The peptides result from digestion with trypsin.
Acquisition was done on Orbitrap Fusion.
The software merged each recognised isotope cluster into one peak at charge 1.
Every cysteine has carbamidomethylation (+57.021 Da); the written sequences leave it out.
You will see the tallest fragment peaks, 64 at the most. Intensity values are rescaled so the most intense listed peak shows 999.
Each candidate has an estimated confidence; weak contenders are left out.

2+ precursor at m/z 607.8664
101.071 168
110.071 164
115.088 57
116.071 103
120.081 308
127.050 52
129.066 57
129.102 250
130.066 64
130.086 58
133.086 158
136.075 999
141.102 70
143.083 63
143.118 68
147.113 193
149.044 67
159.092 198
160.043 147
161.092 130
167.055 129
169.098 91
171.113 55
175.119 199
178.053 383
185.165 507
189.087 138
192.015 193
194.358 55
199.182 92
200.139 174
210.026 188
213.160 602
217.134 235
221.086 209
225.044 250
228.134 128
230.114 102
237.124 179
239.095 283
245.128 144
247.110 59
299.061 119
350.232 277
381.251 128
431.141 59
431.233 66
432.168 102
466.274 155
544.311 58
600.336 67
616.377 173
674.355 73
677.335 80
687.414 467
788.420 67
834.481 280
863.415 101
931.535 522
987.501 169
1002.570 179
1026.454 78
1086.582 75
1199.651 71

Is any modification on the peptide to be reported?
None to report.

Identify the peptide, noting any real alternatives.
VLAPFAGTIGIR
Match probability: 0.99
Other contenders: n/a

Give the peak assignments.
imm F at 120.081, y1 at 175.119, a2 at 185.165, b2 at 213.160, internal AGT at 230.114, b4 at 381.251, y9^2+ at 466.274, y6 at 616.377, y7 at 687.414, y8 at 834.481, y9 at 931.535, y10 at 1002.570

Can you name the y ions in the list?
y1, y6, y7, y8, y9 and y10.